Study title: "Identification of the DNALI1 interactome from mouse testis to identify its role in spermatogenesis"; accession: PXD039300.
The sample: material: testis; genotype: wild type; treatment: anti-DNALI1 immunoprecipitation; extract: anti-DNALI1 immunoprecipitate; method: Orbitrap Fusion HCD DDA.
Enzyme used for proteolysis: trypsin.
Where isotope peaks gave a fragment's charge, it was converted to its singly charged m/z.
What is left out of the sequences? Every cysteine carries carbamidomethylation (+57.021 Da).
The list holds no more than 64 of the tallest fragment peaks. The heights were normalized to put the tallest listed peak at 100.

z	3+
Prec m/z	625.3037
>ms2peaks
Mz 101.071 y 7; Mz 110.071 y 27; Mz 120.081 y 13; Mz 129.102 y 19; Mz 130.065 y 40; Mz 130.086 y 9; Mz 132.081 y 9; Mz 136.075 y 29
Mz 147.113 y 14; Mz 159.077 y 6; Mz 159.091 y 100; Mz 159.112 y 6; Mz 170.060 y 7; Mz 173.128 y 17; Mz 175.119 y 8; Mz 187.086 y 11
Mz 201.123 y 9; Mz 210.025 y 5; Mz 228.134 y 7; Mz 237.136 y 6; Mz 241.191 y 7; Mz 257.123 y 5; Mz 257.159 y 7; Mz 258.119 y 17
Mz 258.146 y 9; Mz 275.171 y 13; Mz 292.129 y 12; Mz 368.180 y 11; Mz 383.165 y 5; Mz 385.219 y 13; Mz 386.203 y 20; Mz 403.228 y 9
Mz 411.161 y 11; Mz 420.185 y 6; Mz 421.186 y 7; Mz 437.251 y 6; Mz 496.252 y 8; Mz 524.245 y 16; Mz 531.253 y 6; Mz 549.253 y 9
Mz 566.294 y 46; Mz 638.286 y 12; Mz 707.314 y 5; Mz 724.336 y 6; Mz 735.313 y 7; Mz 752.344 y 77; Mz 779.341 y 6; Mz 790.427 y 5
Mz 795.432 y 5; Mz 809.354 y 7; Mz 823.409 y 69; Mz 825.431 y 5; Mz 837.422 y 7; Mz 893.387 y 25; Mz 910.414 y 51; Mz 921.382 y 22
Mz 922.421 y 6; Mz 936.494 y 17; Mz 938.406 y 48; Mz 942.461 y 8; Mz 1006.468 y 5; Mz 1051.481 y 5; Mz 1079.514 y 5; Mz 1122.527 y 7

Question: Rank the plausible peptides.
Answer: ASDHINNWLAWYQQK (confidence 0.99)

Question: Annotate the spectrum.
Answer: 101.071 Imm-Q, 110.071 Imm-H, 129.102 y1-H2O, 130.086 y1-NH3, 136.075 Imm-Y, 147.113 y1, 159.077 b2, 159.091 Imm-W, 228.134 int IN, 257.123 int QQ, 257.159 y2-H2O, 258.146 y2-NH3, 275.171 y2, 292.129 int YQ, 368.180 y5-NH3 2+, 383.165 a4, 385.219 y3-H2O, 386.203 y3-NH3, 403.228 y3, 411.161 b4, 420.185 int YQQ, 421.186 int AWY, 496.252 a5, 524.245 b5, 566.294 y4, 638.286 b6, 735.313 b7-NH3, 823.409 y6, 910.414 a8, 921.382 b8-NH3, 936.494 y7, 938.406 b8, 1051.481 b9, 1122.527 b10

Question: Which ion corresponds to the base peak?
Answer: The peak at m/z 159.091 comes from Imm-W, that is, the immonium ion of tryptophan.

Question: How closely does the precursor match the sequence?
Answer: The theoretical value, m/z 625.3042, yields a relative error of -0.8 ppm.

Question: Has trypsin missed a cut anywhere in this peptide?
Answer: Zero missed sites.

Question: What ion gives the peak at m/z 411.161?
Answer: m/z 411.161 represents b4, namely the first 4 residues (ASDH), charge 1+.